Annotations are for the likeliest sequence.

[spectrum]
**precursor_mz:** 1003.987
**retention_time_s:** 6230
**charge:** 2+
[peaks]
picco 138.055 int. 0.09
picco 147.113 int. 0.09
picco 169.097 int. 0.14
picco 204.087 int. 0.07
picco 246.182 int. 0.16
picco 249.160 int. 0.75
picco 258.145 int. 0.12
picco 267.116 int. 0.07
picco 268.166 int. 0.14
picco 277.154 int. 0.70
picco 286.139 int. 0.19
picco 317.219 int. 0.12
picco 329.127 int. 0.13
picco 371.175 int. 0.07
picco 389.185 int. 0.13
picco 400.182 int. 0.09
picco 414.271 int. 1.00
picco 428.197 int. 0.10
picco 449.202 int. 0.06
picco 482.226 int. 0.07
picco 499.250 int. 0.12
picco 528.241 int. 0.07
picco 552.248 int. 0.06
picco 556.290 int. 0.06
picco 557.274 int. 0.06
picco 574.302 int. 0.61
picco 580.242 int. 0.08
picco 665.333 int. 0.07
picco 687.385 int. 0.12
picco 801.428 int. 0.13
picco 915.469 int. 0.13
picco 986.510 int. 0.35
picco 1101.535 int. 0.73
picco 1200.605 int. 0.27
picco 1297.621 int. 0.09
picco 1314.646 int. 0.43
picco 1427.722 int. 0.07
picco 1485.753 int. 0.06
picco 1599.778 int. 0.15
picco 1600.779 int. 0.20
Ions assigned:
147.113  y1
169.097  int PA
246.182  y2
249.160  a2
268.166  int PAV
277.154  b2
286.139  int N[+0.9840]GI
317.219  y3
329.127  int C[+57.0215]PA
371.175  int IC[+57.0215]P
400.182  int N[+0.9840]GIN
414.271  y4
428.197  int C[+57.0215]PAV
552.248  a5
557.274  y5-NH3
574.302  y5
580.242  b5
687.385  y6
801.428  y7
915.469  y8
986.510  y9
1101.535  y10
1200.605  y11
1297.621  y12-NH3
1314.646  y12
1427.722  y13
1599.778  y15
1600.779  y15 13C
Peptide call: IYMN[+0.9840]GINVDANNIC[+57.0215]PAVK
Conf.: 0.95
Share of listed intensity explained: 88% | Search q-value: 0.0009 | Stretches of unproven order: I1-Y2, N4-G5

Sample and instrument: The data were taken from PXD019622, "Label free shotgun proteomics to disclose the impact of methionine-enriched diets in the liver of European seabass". Sample source (organism): Dicentrarchus labrax. Proteolytic enzyme: trypsin. Instrument for these spectra: Q Exactive.